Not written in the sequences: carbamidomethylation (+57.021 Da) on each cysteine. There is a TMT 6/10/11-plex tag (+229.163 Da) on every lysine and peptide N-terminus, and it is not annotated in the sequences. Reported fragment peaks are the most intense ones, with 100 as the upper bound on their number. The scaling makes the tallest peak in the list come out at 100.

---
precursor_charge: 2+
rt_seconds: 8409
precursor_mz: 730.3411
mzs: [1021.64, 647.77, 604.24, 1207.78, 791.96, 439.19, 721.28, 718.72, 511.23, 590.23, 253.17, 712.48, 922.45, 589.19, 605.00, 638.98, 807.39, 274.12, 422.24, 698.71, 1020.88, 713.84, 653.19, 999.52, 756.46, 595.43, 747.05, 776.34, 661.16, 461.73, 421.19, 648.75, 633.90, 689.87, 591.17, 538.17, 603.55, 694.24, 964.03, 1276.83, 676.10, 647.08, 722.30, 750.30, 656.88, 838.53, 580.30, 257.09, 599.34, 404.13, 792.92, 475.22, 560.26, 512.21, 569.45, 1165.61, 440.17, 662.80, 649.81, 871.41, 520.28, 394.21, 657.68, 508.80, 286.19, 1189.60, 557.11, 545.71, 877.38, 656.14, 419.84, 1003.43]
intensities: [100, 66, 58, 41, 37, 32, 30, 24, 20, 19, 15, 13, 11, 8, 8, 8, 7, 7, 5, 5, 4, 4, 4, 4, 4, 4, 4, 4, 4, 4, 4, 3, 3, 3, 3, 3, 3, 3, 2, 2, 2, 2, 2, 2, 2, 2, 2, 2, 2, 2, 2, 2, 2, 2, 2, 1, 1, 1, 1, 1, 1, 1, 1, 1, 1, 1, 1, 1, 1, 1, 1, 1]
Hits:
1. TGSNSMDVWSF	high
Modifications: only the fixed ones
Calculated monoisotopic mass: 1458.6652 Da
Explained intensity: 41%
Measured neutral mass: 1458.668 Da
Order not shown by the fragments: T1-N4, S5-M6, S10-F11
Fragment matches: 253.17 [y2] | 421.19 [y3-H2O] | 439.19 [y3] | 440.17 [y3+i] | 538.17 [y4] | 589.19 [b4] | 653.19 [y5] | 721.28 [precursor-H2O(2+)] | 807.39 [b6] | 922.45 [b7] | 1021.64 [b8] | 1207.78 [b9]

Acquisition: The origin of the sample is Paratrimastix pyriformis. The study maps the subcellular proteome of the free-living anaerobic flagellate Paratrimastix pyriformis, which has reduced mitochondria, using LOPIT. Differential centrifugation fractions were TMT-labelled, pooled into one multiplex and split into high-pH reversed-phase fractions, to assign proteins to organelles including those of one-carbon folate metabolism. The sample: material: cells; tmt channels: differential centrifugation subcellular fractions (LOPIT). Enzyme: trypsin. The instrument was Orbitrap Fusion, and the fragmentation method was CID. Expect fragment mass errors of up to 0.5 m/z.